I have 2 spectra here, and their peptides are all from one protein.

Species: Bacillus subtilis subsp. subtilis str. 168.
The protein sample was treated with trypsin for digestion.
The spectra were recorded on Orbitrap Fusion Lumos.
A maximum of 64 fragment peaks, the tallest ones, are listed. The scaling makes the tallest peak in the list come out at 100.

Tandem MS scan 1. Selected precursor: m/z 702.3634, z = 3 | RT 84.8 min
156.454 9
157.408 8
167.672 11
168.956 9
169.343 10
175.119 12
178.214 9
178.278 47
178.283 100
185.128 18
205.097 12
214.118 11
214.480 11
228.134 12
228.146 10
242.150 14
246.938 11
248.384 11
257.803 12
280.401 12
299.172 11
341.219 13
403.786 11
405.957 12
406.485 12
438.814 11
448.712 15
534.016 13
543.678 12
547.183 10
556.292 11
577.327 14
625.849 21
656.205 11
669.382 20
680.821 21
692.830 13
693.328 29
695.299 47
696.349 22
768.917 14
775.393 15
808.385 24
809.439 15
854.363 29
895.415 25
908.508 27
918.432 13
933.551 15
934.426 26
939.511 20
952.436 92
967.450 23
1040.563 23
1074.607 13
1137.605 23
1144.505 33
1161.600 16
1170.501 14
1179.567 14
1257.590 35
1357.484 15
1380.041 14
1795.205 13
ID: LAIEELGTVNLGSIDEFER
ID confidence: 0.99
Interpreted peaks:
156.454 9 none
157.408 8 none
167.672 11 none
168.956 9 none
169.343 10 none
175.119 12 y1
178.214 9 none
178.278 47 none
178.283 100 none
185.128 18 b2
205.097 12 none
214.118 11 none
214.480 11 none
228.134 12 none
228.146 10 none
242.150 14 none
246.938 11 none
248.384 11 none
257.803 12 none
280.401 12 none
299.172 11 none
341.219 13 none
403.786 11 none
405.957 12 none
406.485 12 none
438.814 11 none
448.712 15 none
534.016 13 none
543.678 12 none
547.183 10 none
556.292 11 b5
577.327 14 none
625.849 21 none
656.205 11 none
669.382 20 b6
680.821 21 none
692.830 13 none
693.328 29 none
695.299 47 y5
696.349 22 none
768.917 14 none
775.393 15 y14++
808.385 24 y6
809.439 15 b8-H2O
854.363 29 none
895.415 25 y7
908.508 27 b9-H2O
918.432 13 none
933.551 15 none
934.426 26 y8-H2O
939.511 20 none
952.436 92 y8
967.450 23 none
1040.563 23 b10
1074.607 13 none
1137.605 23 none
1144.505 33 none
1161.600 16 none
1170.501 14 none
1179.567 14 y10
1257.590 35 none
1357.484 15 none
1380.041 14 none
1795.205 13 none

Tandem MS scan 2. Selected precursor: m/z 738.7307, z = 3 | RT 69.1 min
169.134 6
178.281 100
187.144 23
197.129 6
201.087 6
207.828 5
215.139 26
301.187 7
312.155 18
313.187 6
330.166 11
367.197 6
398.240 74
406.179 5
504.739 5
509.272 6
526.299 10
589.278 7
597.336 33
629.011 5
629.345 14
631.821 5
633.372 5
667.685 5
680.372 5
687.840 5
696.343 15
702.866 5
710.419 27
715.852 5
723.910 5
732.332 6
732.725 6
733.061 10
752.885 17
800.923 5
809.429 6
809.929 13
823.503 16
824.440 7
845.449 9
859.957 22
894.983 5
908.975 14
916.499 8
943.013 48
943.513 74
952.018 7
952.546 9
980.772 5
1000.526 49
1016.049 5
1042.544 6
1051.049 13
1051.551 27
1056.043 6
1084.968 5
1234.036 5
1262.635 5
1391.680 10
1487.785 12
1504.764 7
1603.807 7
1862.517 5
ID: LTDPNDLLHSGVEIIAQPPGK
ID confidence: 0.99
Interpreted peaks:
169.134 6 none
178.281 100 none
187.144 23 a2
197.129 6 b2-H2O
201.087 6 none
207.828 5 none
215.139 26 b2
301.187 7 y3
312.155 18 b3-H2O
313.187 6 int. IAQ
330.166 11 b3
367.197 6 none
398.240 74 y4
406.179 5 none
504.739 5 none
509.272 6 y5-NH3
526.299 10 y5
589.278 7 none
597.336 33 y6
629.011 5 y18+++
629.345 14 none
631.821 5 b12++
633.372 5 none
667.685 5 none
680.372 5 none
687.840 5 none
696.343 15 b13++
702.866 5 none
710.419 27 y7
715.852 5 none
723.910 5 none
732.332 6 none
732.725 6 p-H2O+++
733.061 10 p-NH3+++
752.885 17 b14++
800.923 5 none
809.429 6 b15++
809.929 13 none
823.503 16 y8
824.440 7 none
845.449 9 none
859.957 22 none
894.983 5 none
908.975 14 b17++
916.499 8 none
943.013 48 y18++
943.513 74 y18++ 13C
952.018 7 none
952.546 9 y9
980.772 5 none
1000.526 49 y19++
1016.049 5 none
1042.544 6 y20-NH3++
1051.049 13 y20++
1051.551 27 y20++ 13C
1056.043 6 none
1084.968 5 none
1234.036 5 none
1262.635 5 b12
1391.680 10 b13
1487.785 12 none
1504.764 7 b14
1603.807 7 none
1862.517 5 none

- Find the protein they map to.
  Chromosome partition protein Smc (smc, P51834).

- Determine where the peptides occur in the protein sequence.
  LAIEELGTVNLGSIDEFER (978-996), LTDPNDLLHSGVEIIAQPPGK (1061-1081).

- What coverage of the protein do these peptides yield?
  Coverage by residue: 40 of 1186 (3%).